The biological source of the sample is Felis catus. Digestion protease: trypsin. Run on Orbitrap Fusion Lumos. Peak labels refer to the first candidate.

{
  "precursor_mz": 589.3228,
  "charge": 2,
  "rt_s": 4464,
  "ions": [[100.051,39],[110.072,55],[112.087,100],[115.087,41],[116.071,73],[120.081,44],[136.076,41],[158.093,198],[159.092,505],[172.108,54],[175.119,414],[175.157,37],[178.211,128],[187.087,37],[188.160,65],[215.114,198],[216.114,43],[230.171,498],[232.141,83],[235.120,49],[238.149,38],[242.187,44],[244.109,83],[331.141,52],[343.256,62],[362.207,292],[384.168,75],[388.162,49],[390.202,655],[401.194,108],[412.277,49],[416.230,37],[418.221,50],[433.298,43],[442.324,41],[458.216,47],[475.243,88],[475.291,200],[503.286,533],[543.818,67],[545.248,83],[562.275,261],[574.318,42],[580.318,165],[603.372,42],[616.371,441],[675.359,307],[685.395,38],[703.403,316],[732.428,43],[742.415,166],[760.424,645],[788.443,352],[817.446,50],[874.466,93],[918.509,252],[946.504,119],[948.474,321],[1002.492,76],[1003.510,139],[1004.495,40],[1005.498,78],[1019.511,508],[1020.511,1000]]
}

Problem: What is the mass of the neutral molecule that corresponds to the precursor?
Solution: Taking the proton mass 1.00728 off the m/z and then multiplying by 2 gives 1176.631 Da.

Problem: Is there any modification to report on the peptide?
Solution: Yes, it has a TMT 6/10/11-plex tag on the N-terminus and carbamidomethylation on C1.

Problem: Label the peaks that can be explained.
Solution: 175.119 is y1 +R; 232.141 is y2 +G; 418.221 is y3 +W; 475.243 is y4 +G; 562.275 is y5 +S; 675.359 is y6 +I; 788.443 is y7 +I; 390.202 is b1 +[+229.1629]-C[+57.0215]; 503.286 is b2 +I; 616.371 is b3 +I; 703.403 is b4 +S; 760.424 is b5 +G; 946.504 is b6 +W; 158.093 is y1-17; 215.114 is y2-17; 401.194 is y3-17; 458.216 is y4-17; 545.248 is y5-17; 685.395 is b4-18; 742.415 is b5-18; 362.207 is a1; 475.291 is a2; 732.428 is a5; 918.509 is a6; 580.318 is precursor-18^2; 216.114 is GW-28 internal; 244.109 is GW internal; 331.141 is SGW internal; 388.162 is SGWG internal; 112.087 is immonium R-17; 159.092 is immonium W; 230.171 is cleaved tag

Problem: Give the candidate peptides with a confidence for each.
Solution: [+229.1629]-C[+57.0215]IISGWGR
Certainty: 99%

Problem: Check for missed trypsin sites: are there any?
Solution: No.

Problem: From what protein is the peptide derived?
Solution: Acrosin (CFI, A0ABI7ZBP8), residues 547 to 554.

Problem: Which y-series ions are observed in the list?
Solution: y1, y2, y3, y4, y5, y6 and y7.